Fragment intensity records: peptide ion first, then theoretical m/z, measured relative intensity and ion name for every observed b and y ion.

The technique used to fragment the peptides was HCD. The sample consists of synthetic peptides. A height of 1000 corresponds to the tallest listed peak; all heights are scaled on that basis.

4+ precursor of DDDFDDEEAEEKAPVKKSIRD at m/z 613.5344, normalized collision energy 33
BEGIN PEAKS
(231.061 1000) <b2>,
(346.088 462) <b3>,
(942.573 269) <y8>,
(490.262 258) <y4>,
(618.357 237) <y5>,
(735.917 204) <y13 2+>,
(471.790 161) <y8 2+>,
(700.399 118) <y12 2+>,
(746.452 118) <y6>,
(507.309 108) <y9 2+>,
(635.878 108) <y11 2+>,
(800.439 97) <y14 2+>,
(1013.610 97) <y9>,
(373.730 65) <y6 2+>,
(615.318 65) <y16 3+>,
(653.660 54) <y17 3+>,
(864.960 54) <y15 2+>,
(922.473 54) <y16 2+>,
(979.987 54) <y17 2+>,
(493.157 43) <b4>,
(309.682 32) <y5 2+>,
(403.230 32) <y3>,
(490.947 32) <y13 3+>,
(845.520 32) <y7>,
(1141.705 32) <y10>,
(290.146 21) <y2>,
(702.683 21) <y18 3+>,
(134.045 11) <y1>,
(533.962 11) <y14 3+>,
(576.976 11) <y15 3+>,
(1270.748 11) <y11>
END PEAKS

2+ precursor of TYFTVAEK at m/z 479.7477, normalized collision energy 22
BEGIN PEAKS
(694.377 1000) <y6>,
(265.118 340) <b2>,
(547.309 130) <y5>,
(857.440 50) <y7>,
(347.193 30) <y3>,
(429.224 30) <y7 2+>,
(446.261 30) <y4>,
(147.113 20) <y1>,
(347.692 20) <y6 2+>,
(412.187 20) <b3>,
(276.155 10) <y2>
END PEAKS

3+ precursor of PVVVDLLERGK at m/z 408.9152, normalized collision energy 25
BEGIN PEAKS
(514.809 1000) <y9 2+>,
(564.343 580) <y10 2+>,
(489.278 570) <y4>,
(602.362 440) <y5>,
(197.128 410) <b2>,
(510.292 410) <b5>,
(830.473 400) <y7>,
(358.227 300) <y6 2+>,
(147.113 280) <y1>,
(465.274 280) <y8 2+>,
(929.541 200) <y8>,
(623.376 150) <b6>,
(511.306 140) <b9 2+>,
(715.446 140) <y6>,
(296.197 120) <b3>,
(415.740 120) <y7 2+>,
(360.235 100) <y3>,
(301.685 90) <y5 2+>,
(395.265 60) <b4>,
(204.134 40) <y2>,
(180.621 30) <y3 2+>,
(539.816 30) <b10 2+>
END PEAKS

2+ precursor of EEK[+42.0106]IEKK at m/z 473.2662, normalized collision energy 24
BEGIN PEAKS
(408.745 1000) <y6 2+>,
(275.208 830) <y2>,
(429.198 760) <b3>,
(542.282 450) <b4>,
(147.113 430) <y1>,
(517.334 370) <y4>,
(816.483 290) <y6>,
(404.250 170) <y3>,
(671.325 140) <b5>,
(799.420 10) <b6>
END PEAKS

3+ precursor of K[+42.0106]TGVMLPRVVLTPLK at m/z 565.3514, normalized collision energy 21
BEGIN PEAKS
(711.947 1000) <y13 2+>,
(762.471 260) <y14 2+>,
(633.902 220) <y11 2+>,
(272.160 200) <b2>,
(511.840 60) <y9 2+>,
(774.471 50) <b14 2+>,
(428.250 40) <b4>,
(568.382 40) <y10 2+>,
(683.436 40) <y12 2+>,
(147.113 20) <y1>,
(329.182 20) <b3>,
(562.336 20) <b10 2+>,
(669.402 20) <b12 2+>,
(357.250 10) <y3>,
(672.375 10) <b6>
END PEAKS

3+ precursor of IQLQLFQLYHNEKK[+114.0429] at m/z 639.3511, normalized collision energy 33
BEGIN PEAKS
(242.150 1000) <b2>,
(837.952 440) <y12 2+>,
(261.156 410) <y1>,
(932.458 370) <y6>,
(769.395 300) <y5>,
(717.380 260) <y10 2+>,
(1045.542 210) <y7>,
(355.234 200) <b3>,
(660.838 200) <y9 2+>,
(632.336 180) <y4>,
(1320.670 150) <y9>,
(781.410 140) <y11 2+>,
(1433.754 130) <y10>,
(1173.601 110) <y8>,
(587.304 90) <y8 2+>,
(901.981 80) <y13 2+>
END PEAKS

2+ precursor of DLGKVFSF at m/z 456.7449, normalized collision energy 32
BEGIN PEAKS
(684.372 1000) <y6>,
(166.086 490) <y1>,
(253.118 260) <y2>,
(229.118 190) <b2>,
(513.303 90) <b5>,
(660.372 80) <b6>,
(400.187 60) <y3>,
(627.350 50) <y5>,
(414.235 40) <b4>,
(499.255 40) <y4>,
(286.140 20) <b3>,
(399.231 20) <y7 2+>
END PEAKS